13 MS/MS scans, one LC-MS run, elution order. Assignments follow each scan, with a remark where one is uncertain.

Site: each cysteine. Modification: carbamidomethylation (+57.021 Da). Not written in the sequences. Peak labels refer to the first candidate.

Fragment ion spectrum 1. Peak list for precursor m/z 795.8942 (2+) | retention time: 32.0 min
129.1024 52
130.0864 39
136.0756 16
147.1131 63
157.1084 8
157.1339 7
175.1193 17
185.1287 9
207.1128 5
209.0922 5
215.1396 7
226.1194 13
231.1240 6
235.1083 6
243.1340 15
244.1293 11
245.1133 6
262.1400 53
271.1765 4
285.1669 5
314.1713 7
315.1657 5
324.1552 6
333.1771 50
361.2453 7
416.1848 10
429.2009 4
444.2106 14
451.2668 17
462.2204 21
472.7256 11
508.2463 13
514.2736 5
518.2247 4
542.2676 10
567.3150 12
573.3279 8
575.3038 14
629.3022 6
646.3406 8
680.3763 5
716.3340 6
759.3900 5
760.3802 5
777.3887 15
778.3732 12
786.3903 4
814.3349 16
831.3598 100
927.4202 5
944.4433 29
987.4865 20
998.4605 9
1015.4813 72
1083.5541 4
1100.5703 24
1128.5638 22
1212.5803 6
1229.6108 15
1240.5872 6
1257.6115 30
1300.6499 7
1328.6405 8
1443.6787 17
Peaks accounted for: 831.36 (b7); 1015.48 (b9); 147.11 (y1); 262.14 (y2); 129.10 (y1-H2O); 333.18 (y3); 130.09 (y1-NH3); 1257.61 (b11); 944.44 (b8); 1100.57 (a10); 1128.56 (b10); 462.22 (y4); 987.49 (a9); 1443.68 (b13); 814.33 (b7-NH3); 1229.61 (a11); 243.13 (int. LE); 444.21 (y4-H2O); 575.30 (y5); 508.25 (b9 2+); 244.13 (y2-H2O); 472.73 (b8 2+); 542.27 (b4); 416.18 (b7 2+); 998.46 (b9-NH3); 185.13 (int. LA); 646.34 (y6); 1328.64 (b12); 215.14 (int. LE-CO); 1300.65 (a12); 314.17 (int. ALE); 157.13 (int. LA-CO); 245.11 (y2-NH3); 716.33 (b6); 1240.59 (b11-NH3); 629.30 (b5); 514.27 (a4); 315.17 (y3-H2O); 927.42 (b8-NH3); 285.17 (b2); 786.39 (prec-H2O 2+); 429.20 (int. LEAD)
Call: RQQESSDLALEADK with an M+1 precursor - confident, 99%
Precursor neutral mass: 1589.774 Da (M+1 peak)

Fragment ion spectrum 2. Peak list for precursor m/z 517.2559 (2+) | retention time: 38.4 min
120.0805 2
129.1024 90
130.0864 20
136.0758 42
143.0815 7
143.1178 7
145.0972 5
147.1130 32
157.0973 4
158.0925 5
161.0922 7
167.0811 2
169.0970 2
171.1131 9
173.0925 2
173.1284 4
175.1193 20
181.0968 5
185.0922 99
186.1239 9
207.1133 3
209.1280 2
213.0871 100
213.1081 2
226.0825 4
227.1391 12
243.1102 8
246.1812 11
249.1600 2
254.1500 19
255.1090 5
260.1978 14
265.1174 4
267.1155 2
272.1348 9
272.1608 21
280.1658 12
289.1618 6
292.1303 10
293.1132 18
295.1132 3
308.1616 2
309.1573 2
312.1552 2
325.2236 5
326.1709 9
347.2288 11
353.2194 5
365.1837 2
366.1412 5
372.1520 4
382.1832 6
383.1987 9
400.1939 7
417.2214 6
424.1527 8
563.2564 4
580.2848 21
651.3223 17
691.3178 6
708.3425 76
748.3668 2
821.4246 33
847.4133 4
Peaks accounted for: 213.09 (b2); 185.09 (a2); 708.34 (y6); 136.08 (imm(Y)); 821.42 (y7); 580.28 (y4); 175.12 (y1); 651.32 (y5); 292.13 (int. YQ); 326.17 (b3); 272.13 (y2-NH3); 171.11 (int. LG); 243.11 (int. QN); 400.19 (y3-NH3); 143.12 (int. LG-CO); 417.22 (y3); 691.32 (y6-NH3); 289.16 (y2); 158.09 (y1-NH3); 563.26 (y4-NH3); 365.18 (b4-H2O); 308.16 (b3-H2O)
Call: [Delta:H(2)C(2)]-ADLGAYQNR - likely, 80%; or another sequence or form - unlikely, 20%
Precursor neutral mass: 1032.497 Da

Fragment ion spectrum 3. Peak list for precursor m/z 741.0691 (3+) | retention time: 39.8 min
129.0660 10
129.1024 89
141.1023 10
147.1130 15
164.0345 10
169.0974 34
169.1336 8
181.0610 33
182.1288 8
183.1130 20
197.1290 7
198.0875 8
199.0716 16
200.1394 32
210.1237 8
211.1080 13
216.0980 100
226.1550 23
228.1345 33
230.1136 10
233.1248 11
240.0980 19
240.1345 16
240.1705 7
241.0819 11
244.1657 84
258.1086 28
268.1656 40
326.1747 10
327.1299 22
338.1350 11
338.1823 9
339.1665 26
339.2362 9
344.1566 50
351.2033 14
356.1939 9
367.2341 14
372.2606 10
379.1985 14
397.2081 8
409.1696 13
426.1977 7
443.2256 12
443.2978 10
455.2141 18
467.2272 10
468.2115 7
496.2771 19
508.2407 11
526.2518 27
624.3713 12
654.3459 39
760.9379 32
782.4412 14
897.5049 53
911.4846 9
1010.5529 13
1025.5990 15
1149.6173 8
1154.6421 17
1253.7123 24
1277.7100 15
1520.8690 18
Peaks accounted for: 216.10 (b2); 129.10 (y1-H2O); 244.17 (y2); 897.50 (y8); 344.16 (b3); 268.17 (int. PAV); 654.35 (int. PVEEAK); 760.94 (y14 2+); 526.25 (int. PVEEA); 1253.71 (y11); 226.16 (y2-H2O); 327.13 (b3-NH3); 496.28 (int. PAVVE); 1520.87 (y14); 455.21 (int. PVEE); 1154.64 (y10); 199.07 (b2-NH3); 147.11 (y1); 1025.60 (y9); 367.23 (int. PAVV); 782.44 (y7-H2O); 443.23 (b4); 624.37 (int. PAVVEK); 372.26 (y3); 443.30 (y4); 356.19 (int. QQV); 198.09 (b2-H2O); 397.21 (int. EPAV); 426.20 (b4-NH3)
Call: SQQVQEPAVVEKPVEEAKPK with an M+1 precursor - confident, 99%
Precursor neutral mass: 2220.185 Da (M+1 peak)

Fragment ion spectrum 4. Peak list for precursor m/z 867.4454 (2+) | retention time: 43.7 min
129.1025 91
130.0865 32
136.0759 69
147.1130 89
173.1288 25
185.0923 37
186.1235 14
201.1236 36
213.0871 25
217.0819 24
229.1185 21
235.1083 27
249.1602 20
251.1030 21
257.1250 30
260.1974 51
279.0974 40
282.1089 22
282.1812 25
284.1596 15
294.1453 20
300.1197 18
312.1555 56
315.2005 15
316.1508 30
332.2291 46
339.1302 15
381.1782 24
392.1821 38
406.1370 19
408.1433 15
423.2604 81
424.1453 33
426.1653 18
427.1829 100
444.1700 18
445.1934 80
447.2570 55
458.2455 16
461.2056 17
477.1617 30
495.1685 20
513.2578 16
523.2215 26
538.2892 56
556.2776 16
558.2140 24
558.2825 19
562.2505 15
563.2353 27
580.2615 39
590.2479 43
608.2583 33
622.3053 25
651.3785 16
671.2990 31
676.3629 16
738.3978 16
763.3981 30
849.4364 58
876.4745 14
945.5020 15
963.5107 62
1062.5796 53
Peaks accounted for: 129.10 (y1-H2O); 147.11 (y1); 963.51 (y9); 447.26 (y4); 1062.58 (y10); 332.23 (y3); 185.09 (a2); 130.09 (y1-NH3); 671.30 (b7); 763.40 (y7); 213.09 (b2); 558.21 (b6); 282.11 (b3-H2O); 558.28 (y5-NH3); 300.12 (b3); 444.17 (b5); 426.17 (b5-H2O); 676.36 (y6); 945.50 (y9-H2O); 315.20 (y3-NH3); 339.13 (b4-H2O); 876.47 (y8)
Call: DPSGSNIVSLSTQN[Deamidated]GKK with an M+1 precursor - likely, 75%; or another sequence or form - unlikely, 25%
Precursor neutral mass: 1732.876 Da (M+1 peak)

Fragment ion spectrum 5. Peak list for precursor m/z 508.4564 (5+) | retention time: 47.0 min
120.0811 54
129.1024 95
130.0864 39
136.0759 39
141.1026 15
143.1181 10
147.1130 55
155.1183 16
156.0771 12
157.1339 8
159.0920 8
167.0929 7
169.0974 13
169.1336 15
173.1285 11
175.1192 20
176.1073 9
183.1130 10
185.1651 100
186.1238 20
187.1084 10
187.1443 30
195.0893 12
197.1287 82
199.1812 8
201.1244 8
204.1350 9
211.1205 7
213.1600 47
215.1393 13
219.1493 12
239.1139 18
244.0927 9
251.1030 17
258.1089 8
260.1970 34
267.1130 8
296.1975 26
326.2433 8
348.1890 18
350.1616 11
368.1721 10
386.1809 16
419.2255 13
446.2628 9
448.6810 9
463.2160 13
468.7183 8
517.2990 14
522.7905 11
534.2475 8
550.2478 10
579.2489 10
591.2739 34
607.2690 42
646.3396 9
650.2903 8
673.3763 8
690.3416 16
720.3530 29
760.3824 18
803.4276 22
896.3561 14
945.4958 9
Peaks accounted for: 185.17 (a2); 129.10 (y1-H2O); 147.11 (y1); 120.08 (imm(F)); 213.16 (b2); 130.09 (y1-NH3); 260.20 (y2); 591.27 (y17 3+); 760.38 (y7); 386.18 (int. FTH); 517.30 (y5); 522.79 (y10 2+); 368.17 (int. FTH-H2O); 579.25 (int. PAESGH); 446.26 (y4); 945.50 (y9); 646.34 (y6); 258.11 (int. EAG)
Call: IVFTHPAESGHAMDVGKNEAGEIK with an M+1 precursor - probable, 90%
Precursor neutral mass: 2537.246 Da (M+1 peak)

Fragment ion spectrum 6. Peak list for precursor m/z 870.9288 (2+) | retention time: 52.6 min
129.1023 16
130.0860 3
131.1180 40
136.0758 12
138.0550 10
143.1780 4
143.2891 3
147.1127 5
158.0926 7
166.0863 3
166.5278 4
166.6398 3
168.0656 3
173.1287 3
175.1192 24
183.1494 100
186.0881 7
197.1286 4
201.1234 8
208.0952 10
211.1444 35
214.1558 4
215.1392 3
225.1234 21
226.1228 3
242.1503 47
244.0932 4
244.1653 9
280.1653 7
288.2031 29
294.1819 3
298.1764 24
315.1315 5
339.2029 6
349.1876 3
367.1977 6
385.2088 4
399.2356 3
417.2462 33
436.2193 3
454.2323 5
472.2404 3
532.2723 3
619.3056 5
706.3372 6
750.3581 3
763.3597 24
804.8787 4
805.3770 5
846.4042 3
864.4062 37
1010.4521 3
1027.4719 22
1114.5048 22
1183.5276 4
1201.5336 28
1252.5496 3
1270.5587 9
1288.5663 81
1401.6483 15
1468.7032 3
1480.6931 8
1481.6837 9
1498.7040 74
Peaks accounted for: 183.15 (int. PI-CO); 1288.57 (y12); 1498.70 (y14); 242.15 (b2); 864.41 (y8); 211.14 (int. PI); 417.25 (y3); 288.20 (y2); 1201.53 (y11); 763.36 (y7); 175.12 (y1); 298.18 (int. PIS); 1027.47 (y9); 1114.50 (y10); 225.12 (b2-NH3); 1401.65 (y13); 136.08 (imm(Y)); 1270.56 (y12-H2O); 1481.68 (y14-NH3); 1480.69 (y14-H2O); 201.12 (int. IS); 280.17 (int. PIS-H2O); 158.09 (y1-NH3); 706.34 (y6); 339.20 (b3); 805.38 (y15-NH3 2+); 619.31 (y5); 385.21 (int. PISS); 804.88 (y15-H2O 2+); 214.16 (a2); 1183.53 (y11-H2O); 532.27 (y4); 399.24 (y3-H2O); 472.24 (int. PISSS); 846.40 (y8-H2O); 173.13 (int. IS-CO); 1010.45 (y9-NH3)
Call: IQPISSSYTGSSDELR with an M+1 precursor - confident, 99%
Precursor neutral mass: 1739.843 Da (M+1 peak)

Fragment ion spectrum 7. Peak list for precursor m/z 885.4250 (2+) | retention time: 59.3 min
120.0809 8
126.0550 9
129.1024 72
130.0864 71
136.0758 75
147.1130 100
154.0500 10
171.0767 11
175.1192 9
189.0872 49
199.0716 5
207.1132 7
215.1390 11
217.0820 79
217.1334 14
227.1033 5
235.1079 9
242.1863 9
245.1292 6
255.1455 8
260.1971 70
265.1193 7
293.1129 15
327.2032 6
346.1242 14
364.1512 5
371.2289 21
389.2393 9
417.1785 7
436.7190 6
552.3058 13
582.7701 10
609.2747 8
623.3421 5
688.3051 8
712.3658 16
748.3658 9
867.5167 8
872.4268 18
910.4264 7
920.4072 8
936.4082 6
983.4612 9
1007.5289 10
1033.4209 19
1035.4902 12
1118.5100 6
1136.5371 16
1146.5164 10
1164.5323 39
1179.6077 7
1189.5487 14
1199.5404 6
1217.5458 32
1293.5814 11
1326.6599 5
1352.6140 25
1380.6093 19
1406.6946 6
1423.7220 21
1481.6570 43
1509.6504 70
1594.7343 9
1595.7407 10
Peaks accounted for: 147.11 (y1); 217.08 (b2); 136.08 (imm(Y)); 129.10 (y1-H2O); 130.09 (y1-NH3); 1509.65 (b13); 260.20 (y2); 189.09 (a2); 1481.66 (a13); 1217.55 (b11); 1352.61 (a12); 1423.72 (y12); 371.23 (y3-H2O); 1033.42 (b9); 1380.61 (b12); 712.37 (y12 2+); 293.11 (int. YE); 346.12 (b3); 1189.55 (a11); 217.13 (int. PF-CO); 552.31 (y4); 1146.52 (b10); 242.19 (y2-H2O); 235.11 (int. AY); 389.24 (y3); 120.08 (imm(F)); 688.31 (int. PFGDRD); 609.27 (b11 2+); 417.18 (int. PFGD); 265.12 (int. YE-CO); 207.11 (int. AY-CO); 1179.61 (y10); 1199.54 (b11-H2O); 245.13 (int. PF); 1406.69 (y12-NH3); 1118.51 (a10); 227.10 (int. EP); 364.15 (int. AYE); 623.34 (y5); 1326.66 (y11); 199.07 (b2-H2O)
Call: SEEPFGDRDLAYEIK with an M+1 precursor - confident, 99%
Precursor neutral mass: 1768.835 Da (M+1 peak)

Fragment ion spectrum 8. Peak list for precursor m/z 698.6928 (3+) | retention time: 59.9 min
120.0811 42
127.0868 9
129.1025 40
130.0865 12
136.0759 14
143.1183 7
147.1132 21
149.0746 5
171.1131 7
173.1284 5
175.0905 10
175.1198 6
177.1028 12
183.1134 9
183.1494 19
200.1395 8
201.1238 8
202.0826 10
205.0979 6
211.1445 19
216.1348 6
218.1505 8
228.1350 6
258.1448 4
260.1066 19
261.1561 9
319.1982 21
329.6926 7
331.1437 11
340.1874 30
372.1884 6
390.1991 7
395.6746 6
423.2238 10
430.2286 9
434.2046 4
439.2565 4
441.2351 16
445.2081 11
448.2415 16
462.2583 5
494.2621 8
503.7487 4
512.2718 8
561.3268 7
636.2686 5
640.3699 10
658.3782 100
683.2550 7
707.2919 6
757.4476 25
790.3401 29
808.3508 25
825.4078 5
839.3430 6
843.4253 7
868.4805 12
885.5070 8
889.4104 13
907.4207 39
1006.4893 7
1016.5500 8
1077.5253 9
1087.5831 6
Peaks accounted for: 658.38 (y6); 129.10 (y1-H2O); 907.42 (b9); 340.19 (int. PLE); 790.34 (b8-H2O); 808.35 (b8); 757.45 (y7); 319.20 (y3); 147.11 (y1); 260.11 (int. MQ); 211.14 (int. PL); 183.15 (int. PL-CO); 441.24 (int. PLET); 448.24 (y4); 889.41 (b9-H2O); 130.09 (y1-NH3); 868.48 (y8-NH3); 331.14 (int. AMQ); 445.21 (b9-H2O 2+); 640.37 (y6-H2O); 430.23 (y4-H2O); 1077.53 (b11); 512.27 (int. PLETA); 200.14 (y2-H2O); 201.12 (y2-NH3); 1016.55 (y9); 218.15 (y2); 885.51 (y8); 329.69 (y6 2+); 1006.49 (b10); 143.12 (int. VA-CO); 561.33 (y5); 843.43 (b9-CH4SO); 171.11 (int. VA); 395.67 (b8-H2O 2+); 216.13 (b2); 1087.58 (y10); 228.14 (int. QV); 636.27 (b6); 503.75 (b10 2+); 439.26 (int. VPLE); 434.20 (b4)
Call: SKAM[Oxidation]SDATVVAMQVPLETAK with an M+1 precursor - confident, 99%
Precursor neutral mass: 2093.057 Da (M+1 peak)

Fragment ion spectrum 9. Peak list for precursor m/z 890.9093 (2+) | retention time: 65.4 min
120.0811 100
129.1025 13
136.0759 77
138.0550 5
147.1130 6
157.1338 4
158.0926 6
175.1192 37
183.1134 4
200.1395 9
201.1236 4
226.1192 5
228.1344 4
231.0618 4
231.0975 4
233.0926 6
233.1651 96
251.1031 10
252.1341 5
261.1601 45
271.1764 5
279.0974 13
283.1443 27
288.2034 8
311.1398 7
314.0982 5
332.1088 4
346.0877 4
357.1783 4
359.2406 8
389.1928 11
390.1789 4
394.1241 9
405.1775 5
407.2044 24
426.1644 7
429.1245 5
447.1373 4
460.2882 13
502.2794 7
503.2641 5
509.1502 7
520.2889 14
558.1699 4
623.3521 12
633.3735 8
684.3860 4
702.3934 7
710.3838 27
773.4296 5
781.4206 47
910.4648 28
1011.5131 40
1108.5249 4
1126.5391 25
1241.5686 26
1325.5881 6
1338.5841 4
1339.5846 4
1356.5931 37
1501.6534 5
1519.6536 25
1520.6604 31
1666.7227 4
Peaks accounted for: 120.08 (imm(F)); 233.17 (a2); 136.08 (imm(Y)); 781.42 (y7); 261.16 (b2); 1011.51 (y9); 175.12 (y1); 1356.59 (y12); 1520.66 (y13 13C); 910.46 (y8); 710.38 (y6); 283.14 (int. FY-CO); 1241.57 (y11); 1519.65 (y13); 1126.54 (y10); 279.10 (int. YD); 460.29 (y4); 623.35 (y5); 251.10 (int. SY); 394.12 (int. YDD); 359.24 (y3); 288.20 (y2); 426.16 (int. FYD); 509.15 (int. YDDD); 311.14 (int. FY); 233.09 (int. SY-H2O); 158.09 (y1-NH3); 271.18 (y2-NH3); 314.10 (int. DDT-H2O); 1501.65 (y13-H2O); 1108.52 (y10-H2O); 346.09 (int. DDD); 332.11 (int. DDT); 231.10 (int. TE); 447.14 (int. DDDT); 1339.58 (y12-H2O 13C); 231.06 (int. DD); 1666.72 (y14); 1338.58 (y12-H2O)
Call: IFYDDDTEASYTAIR with an M+1 precursor - confident, 99%
Precursor neutral mass: 1779.804 Da (M+1 peak)

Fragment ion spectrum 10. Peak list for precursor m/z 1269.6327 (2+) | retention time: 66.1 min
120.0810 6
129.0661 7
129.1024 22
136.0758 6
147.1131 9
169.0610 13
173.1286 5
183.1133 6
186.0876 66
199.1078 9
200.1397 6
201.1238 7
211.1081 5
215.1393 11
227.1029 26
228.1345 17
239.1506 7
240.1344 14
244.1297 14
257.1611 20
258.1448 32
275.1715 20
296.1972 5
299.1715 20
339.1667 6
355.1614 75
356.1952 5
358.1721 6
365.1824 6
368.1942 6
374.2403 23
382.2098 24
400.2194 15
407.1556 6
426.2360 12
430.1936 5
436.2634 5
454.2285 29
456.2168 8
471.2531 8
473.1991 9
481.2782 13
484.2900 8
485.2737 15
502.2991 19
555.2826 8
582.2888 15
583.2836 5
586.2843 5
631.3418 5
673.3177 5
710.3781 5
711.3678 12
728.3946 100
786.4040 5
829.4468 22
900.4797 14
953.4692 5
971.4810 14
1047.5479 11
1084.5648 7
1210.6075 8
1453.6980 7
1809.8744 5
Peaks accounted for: 728.39 (y6); 355.16 (int. PEQ); 186.09 (b2); 258.14 (y2-NH3); 454.23 (int. PEQV); 227.10 (int. PE); 382.21 (b4-H2O); 374.24 (y3); 829.45 (y7); 129.10 (y1-H2O); 257.16 (y2-H2O); 275.17 (y2); 299.17 (b3); 502.30 (y4); 228.13 (int. IN); 400.22 (b4); 582.29 (int. PEQVQ); 485.27 (y4-NH3); 900.48 (y8); 244.13 (int. DK); 971.48 (b9); 481.28 (b5-H2O); 169.06 (b2-NH3); 711.37 (y6-NH3); 1047.55 (y9); 215.14 (int. LT); 199.11 (int. TP); 147.11 (y1); 473.20 (int. NDKD); 1210.61 (y10); 471.25 (int. KDIN); 484.29 (y4-H2O); 1084.56 (b10); 1453.70 (y12); 201.12 (int. TV); 136.08 (imm(Y)); 407.16 (int. NEY); 120.08 (imm(F)); 183.11 (int. TV-H2O); 200.14 (int. IN-CO); 358.17 (int. NDK); 953.47 (b9-H2O); 1809.87 (b16); 173.13 (int. TV-CO); 356.20 (int. QVQ); 631.34 (y5); 430.19 (int. TVND); 710.38 (y6-H2O)
Call: GQLTVNDKDINEYFATPEQVQK with an M+1 precursor - confident, 99%
Precursor neutral mass: 2537.251 Da (M+1 peak)

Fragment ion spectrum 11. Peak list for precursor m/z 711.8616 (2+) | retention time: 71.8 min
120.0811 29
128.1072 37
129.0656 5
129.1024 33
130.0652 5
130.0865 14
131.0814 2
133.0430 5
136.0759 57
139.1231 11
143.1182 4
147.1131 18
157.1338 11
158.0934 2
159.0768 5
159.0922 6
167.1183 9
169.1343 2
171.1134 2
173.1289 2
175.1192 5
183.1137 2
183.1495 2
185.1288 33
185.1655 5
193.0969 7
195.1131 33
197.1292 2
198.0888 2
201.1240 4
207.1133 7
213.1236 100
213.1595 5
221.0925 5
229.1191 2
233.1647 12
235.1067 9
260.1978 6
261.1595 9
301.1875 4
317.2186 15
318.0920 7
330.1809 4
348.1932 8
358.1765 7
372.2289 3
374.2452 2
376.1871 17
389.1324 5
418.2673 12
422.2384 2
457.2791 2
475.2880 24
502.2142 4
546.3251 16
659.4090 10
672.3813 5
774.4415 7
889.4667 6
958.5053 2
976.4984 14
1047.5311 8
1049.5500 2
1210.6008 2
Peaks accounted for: 213.12 (b2); 136.08 (imm(Y)); 128.11 (a1); 195.11 (b2-H2O); 185.13 (a2); 129.10 (y1-H2O); 475.29 (y5); 147.11 (y1); 376.19 (b3); 546.33 (y6); 317.22 (y3); 976.50 (y10); 130.09 (y1-NH3); 418.27 (y4); 659.41 (y7); 235.11 (int. YA); 1047.53 (y11); 348.19 (a3); 774.44 (y8); 193.10 (int. GY-CO); 318.09 (int. SDD); 358.18 (b3-H2O); 207.11 (int. YA-CO); 260.20 (y2); 889.47 (y9); 389.13 (int. ASDD); 159.08 (int. AS); 129.07 (int. AG); 221.09 (int. GY); 143.12 (int. GL-CO); 201.12 (int. DL-CO); 229.12 (int. DL); 457.28 (y5-H2O); 171.11 (int. GL); 131.08 (int. AS-CO); 1210.60 (y12)
Call: [Acetyl]-LGYASDDLAGTGLK - likely, 80%; or another sequence or form - unlikely, 20%
Precursor neutral mass: 1421.709 Da

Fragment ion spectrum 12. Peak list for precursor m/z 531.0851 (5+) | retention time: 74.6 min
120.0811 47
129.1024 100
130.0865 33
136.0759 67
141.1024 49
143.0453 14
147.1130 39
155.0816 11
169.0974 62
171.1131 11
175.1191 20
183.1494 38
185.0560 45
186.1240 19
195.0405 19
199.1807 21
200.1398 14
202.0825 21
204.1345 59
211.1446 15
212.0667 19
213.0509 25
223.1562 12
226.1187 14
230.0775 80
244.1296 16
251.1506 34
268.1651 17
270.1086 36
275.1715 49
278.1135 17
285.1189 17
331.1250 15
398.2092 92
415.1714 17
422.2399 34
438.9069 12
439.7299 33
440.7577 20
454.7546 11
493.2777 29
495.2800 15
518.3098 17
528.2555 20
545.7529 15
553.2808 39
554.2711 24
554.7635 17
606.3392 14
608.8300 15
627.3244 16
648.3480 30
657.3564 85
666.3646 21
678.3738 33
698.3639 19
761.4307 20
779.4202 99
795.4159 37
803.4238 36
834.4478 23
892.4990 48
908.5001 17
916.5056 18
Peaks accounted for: 129.10 (y1-H2O); 657.36 (y12 2+); 230.08 (b2); 136.08 (imm(Y)); 204.13 (y2); 275.17 (y3); 120.08 (imm(F)); 553.28 (y5); 147.11 (y1); 803.42 (y7); 270.11 (int. PGD); 422.24 (y4); 130.09 (y1-NH3); 648.35 (y12-H2O 2+); 213.05 (b2-NH3); 666.36 (y6); 202.08 (a2); 528.26 (int. IHYN); 186.12 (y2-H2O); 212.07 (b2-H2O); 916.51 (y8); 268.17 (int. PAV); 518.31 (int. PAVIH); 415.17 (int. HYN); 331.13 (b3); 608.83 (y11 2+)
Call: DNTPAVIHYNIVPGDKLHIMFAGK with an M+1 precursor - confident, 98%
Precursor neutral mass: 2650.389 Da (M+1 peak)

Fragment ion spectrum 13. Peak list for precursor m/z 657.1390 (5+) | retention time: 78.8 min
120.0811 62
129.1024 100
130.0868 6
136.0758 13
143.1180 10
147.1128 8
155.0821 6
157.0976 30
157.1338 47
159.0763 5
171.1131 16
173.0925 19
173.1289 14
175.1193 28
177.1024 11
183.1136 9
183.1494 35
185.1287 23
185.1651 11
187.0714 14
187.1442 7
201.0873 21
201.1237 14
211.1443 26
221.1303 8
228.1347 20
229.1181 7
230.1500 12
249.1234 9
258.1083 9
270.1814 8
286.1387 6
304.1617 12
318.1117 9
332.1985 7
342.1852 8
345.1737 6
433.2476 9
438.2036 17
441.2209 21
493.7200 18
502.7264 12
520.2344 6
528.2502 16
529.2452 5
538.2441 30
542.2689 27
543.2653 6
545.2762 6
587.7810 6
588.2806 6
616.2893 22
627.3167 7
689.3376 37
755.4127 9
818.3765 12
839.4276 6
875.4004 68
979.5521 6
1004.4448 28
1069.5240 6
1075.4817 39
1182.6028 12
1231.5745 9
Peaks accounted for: 129.10 (int. GV-CO); 875.40 (y7); 120.08 (imm(F)); 157.13 (a2); 1075.48 (y9); 689.34 (y5); 183.15 (int. PI-CO); 157.10 (int. GV); 538.24 (y9 2+); 1004.44 (y8); 175.12 (y1); 542.27 (y4); 211.14 (int. PI); 185.13 (b2); 616.29 (y11 2+); 201.09 (int. AE); 441.22 (y3); 228.13 (int. GVA); 173.09 (int. AE-CO); 493.72 (y8-H2O 2+); 438.20 (y7 2+); 528.25 (int. PIMGE); 171.11 (int. IG); 187.07 (int. GE); 201.12 (int. EV-CO); 136.08 (imm(Y)); 1182.60 (b10); 304.16 (y2); 502.73 (y8 2+); 818.38 (y6); 230.15 (int. TK); 143.12 (int. IG-CO); 1231.57 (y11); 318.11 (int. MGE); 249.12 (int. FT); 258.11 (int. AEG); 433.25 (b4); 270.18 (int. VIG); 221.13 (int. FT-CO); 342.19 (int. PIM); 332.20 (b3); 627.32 (int. PIMGEV); 229.12 (int. EV); 839.43 (b7); 1069.52 (b9); 345.17 (y5 2+); 588.28 (y10 2+ 13C); 587.78 (y10 2+); 286.14 (int. GEV); 159.08 (int. GE-CO)
Call: ALFTKYDTELKPIMGEVIGVAEGEFTHER with an M+1 precursor - confident, 99%
Precursor neutral mass: 3280.659 Da (M+1 peak)

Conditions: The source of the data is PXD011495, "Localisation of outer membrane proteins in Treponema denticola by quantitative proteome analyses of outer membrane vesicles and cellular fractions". Organism(s): Treponema denticola ATCC 35405. Label-free proteomics of Treponema denticola outer membrane vesicles and cellular fractions to localise outer membrane proteins and lipoproteins. Whole cell samples are compared with other fractions across replicates. Digestion of the proteins employed trypsin. Fragmentation by HCD; spectra measured on Q Exactive.